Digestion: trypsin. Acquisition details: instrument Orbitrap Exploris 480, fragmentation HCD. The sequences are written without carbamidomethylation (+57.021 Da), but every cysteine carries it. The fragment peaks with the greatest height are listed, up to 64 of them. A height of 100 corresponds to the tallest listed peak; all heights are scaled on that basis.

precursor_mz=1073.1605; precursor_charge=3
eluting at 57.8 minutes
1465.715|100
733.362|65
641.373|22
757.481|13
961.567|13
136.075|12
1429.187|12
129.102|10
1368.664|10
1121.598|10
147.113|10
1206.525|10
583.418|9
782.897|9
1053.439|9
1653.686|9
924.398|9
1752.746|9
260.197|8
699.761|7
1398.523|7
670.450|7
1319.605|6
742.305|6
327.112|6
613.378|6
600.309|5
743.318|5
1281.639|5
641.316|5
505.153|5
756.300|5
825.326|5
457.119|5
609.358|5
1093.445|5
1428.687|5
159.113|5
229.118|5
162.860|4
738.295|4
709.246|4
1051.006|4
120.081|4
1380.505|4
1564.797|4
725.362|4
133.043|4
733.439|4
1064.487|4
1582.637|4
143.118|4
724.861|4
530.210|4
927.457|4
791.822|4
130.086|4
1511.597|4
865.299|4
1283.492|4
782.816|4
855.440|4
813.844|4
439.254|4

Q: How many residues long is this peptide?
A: Residues: 29.

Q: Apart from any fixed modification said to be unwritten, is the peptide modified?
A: Yes. Reportable: deamidation on N10.

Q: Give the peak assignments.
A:
147.113,y(1)
260.197,y(2)
583.418,y(5)
670.450,y(6)
757.481,y(7)
961.567,y(9)
1121.598,y(10)
1281.639,y(11)
641.316,y(11)²⁺
1368.664,y(12)
1465.715,y(13)
733.362,y(13)²⁺
1564.797,y(14)
782.897,y(14)²⁺
738.295,b(6)
825.326,b(7)
924.398,b(8)
1053.439,b(9)
1283.492,b(11)
1398.523,b(12)
699.761,b(12)²⁺
1511.597,b(13)
756.300,b(13)²⁺
1582.637,b(14)
791.822,b(14)²⁺
1653.686,b(15)
1752.746,b(16)
129.102,y(1)-H2O
130.086,y(1)-NH3
1380.505,b(12)-H2O
782.816,b(14)-H2O²⁺
229.118,int(VE)
505.153,int(PSCC)
709.246,int(PSCCGF)
120.081,imm(F)
133.043,imm(C(cam))
136.075,imm(Y)

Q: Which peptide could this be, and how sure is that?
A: YDKSDESVEN[Deamidated]DDLAAVPSCCGFSSPLLIK
Est. probability: 0.95
Runners-up: none

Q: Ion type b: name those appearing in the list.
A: b6, b7, b8, b9, b11, b12, b13, b14, b15 and b16.

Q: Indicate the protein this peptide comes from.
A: (rape) hypothetical protein (DARMORV10_A08P22360.1, A0A817A7N5, Brassica napus), residues 29 to 57; the same sequence is also encoded elsewhere (other genes: 2).